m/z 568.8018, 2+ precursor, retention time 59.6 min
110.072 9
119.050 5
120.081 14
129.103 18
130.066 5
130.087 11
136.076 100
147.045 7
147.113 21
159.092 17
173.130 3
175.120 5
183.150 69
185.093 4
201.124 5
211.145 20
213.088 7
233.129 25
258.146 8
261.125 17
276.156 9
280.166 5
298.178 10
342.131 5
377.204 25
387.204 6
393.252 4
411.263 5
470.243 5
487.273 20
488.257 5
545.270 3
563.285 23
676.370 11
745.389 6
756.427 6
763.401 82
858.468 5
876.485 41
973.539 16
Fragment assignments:
147.113 y1
276.156 y2
377.204 y3
563.285 y4
676.370 y5
763.401 y6
876.485 y7
973.539 y8
487.273 y8++
261.125 b2
129.103 y1-H2O
130.087 y1-NH3
258.146 y2-H2O
545.270 y4-H2O
745.389 y6-H2O
858.468 y7-H2O
233.129 a2
173.130 int(IS-CO)
183.150 int(PI-CO)
201.124 int(IS)
211.145 int(PI)
280.166 int(PIS-H2O)
298.178 int(PIS)
387.204 int(SLW)
411.263 int(PISL)
136.076 imm(Y)
159.092 imm(W)
Leading candidate: YPISLWTEK
Posterior probability: 99%
Not ruled out: none
Explained intensity: 88% | Cleavages seen: 8 of 8 | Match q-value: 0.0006 | Observed mass: 1135.589 Da | Peptide ends: one end was not made by the enzyme | Stretches of unproven order: none

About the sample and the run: enzyme=trypsin. The method of fragmentation was HCD.